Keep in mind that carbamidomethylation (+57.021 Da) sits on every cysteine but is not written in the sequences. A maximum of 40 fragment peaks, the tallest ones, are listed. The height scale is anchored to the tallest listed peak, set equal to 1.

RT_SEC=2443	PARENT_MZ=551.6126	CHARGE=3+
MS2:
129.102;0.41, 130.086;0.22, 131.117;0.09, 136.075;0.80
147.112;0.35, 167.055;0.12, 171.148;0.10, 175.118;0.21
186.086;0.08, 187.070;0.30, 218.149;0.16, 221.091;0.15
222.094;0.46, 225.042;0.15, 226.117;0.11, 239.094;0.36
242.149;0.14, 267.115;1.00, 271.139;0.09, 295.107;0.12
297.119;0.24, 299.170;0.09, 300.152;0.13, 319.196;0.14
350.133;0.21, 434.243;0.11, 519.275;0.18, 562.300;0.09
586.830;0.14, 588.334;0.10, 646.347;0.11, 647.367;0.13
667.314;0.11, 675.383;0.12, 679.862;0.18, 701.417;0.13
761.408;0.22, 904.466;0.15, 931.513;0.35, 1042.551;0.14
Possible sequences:
  MYGELQGLNKAETAK (99%)
Modifications: none
Precursor mass error: -4.8 ppm
Intensity explained: 67%
Bonds covered: 9 of 14
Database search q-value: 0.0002
Species: Nitrospira moscoviensis
Order taken from the database: M1-Y2, G3-E4, L5-Q6, G7-L8, A11-E12
Peaks accounted for: y1-18 (129.102), y1-17 (130.086), immonium Y (136.075), y1 (147.112), internal QG (186.086), internal GE (187.070), y2 (218.149), internal YG (221.091), internal LQ (242.149), a2 (267.115), b2 (295.107), internal LQG (299.170), internal GEL (300.152), y3 (319.196), internal YGE (350.133), y5 (519.275), y11^2 (586.830), y6 (647.367), y13^2 (679.862), y7 (761.408), y9 (931.513), y10-17 (1042.551)

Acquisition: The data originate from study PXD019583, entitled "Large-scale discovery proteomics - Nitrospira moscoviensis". Organism of origin: Nitrospira moscoviensis. Experimental condition: run type: fraction series; strain: M-1; genome: NZ_CP011801.1; material: cells; medium: NOB mineral salts medium with nitrite; setting: membrane bioreactor, steady state; extract: soluble protein fraction, high pH reversed-phase fractionated; fraction: high pH fraction 3. For digestion, trypsin was used. Instrument of acquisition: Q Exactive.